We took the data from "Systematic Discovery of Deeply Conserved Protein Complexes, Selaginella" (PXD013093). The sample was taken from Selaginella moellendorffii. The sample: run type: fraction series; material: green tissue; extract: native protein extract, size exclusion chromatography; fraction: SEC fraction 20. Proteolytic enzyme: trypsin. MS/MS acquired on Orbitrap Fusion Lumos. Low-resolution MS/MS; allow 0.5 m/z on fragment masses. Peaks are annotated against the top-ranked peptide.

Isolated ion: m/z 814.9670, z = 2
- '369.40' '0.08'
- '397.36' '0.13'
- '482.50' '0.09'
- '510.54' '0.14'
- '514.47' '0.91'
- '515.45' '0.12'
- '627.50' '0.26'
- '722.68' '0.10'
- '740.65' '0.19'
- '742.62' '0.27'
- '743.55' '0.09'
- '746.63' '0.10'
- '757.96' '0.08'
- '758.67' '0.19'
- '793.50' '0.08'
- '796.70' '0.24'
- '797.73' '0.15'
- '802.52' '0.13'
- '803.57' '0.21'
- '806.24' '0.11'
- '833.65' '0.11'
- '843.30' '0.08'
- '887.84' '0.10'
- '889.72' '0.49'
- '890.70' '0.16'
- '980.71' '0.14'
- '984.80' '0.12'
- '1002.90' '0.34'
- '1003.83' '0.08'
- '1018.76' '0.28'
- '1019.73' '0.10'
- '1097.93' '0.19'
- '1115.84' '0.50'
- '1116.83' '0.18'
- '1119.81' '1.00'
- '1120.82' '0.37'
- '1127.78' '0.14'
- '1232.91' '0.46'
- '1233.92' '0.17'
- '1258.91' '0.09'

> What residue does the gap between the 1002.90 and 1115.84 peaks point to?
Observed difference: 112.94. Matching residue: leucine or isoleucine (L/I). Residue mass: 113.08.

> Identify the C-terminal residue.
Arginine (R).

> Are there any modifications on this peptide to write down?
No, there is none to report.

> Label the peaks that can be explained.
a4 = 369.40, b4 = 397.36, a5 = 482.50, b5 = 510.54, y4 = 514.47, y4 isotope = 515.45, y5 = 627.50, b7-H2O = 722.68, b7 = 740.65, y6 = 742.62, y6 isotope = 743.55, y13^2+ = 758.67, parent-H2O^2+ = 806.24, b8 = 887.84, y7 = 889.72, y7 isotope = 890.70, b9-H2O = 984.80, b9 = 1002.90, b9 isotope = 1003.83, y8 = 1018.76, y8 isotope = 1019.73, b10 = 1115.84, b10 isotope = 1116.83, y9 = 1119.81, y9 isotope = 1120.82, y10 = 1232.91, y10 isotope = 1233.92

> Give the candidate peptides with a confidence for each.
LLGLITEFDIPLER, 0.99

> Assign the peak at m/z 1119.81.
What appears at m/z 1119.81 is y9, namely the last 9 residues (TEFDIPLER), charge 1+.

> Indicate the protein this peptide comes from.
NAD-dependent epimerase/dehydratase domain-containing protein (SELMODRAFT_227659, D8R4T9), residues 294 to 307; it is shared, with other genes numbering 1.

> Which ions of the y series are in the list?
y4, y5, y6, y7, y8, y9, y10 and y13.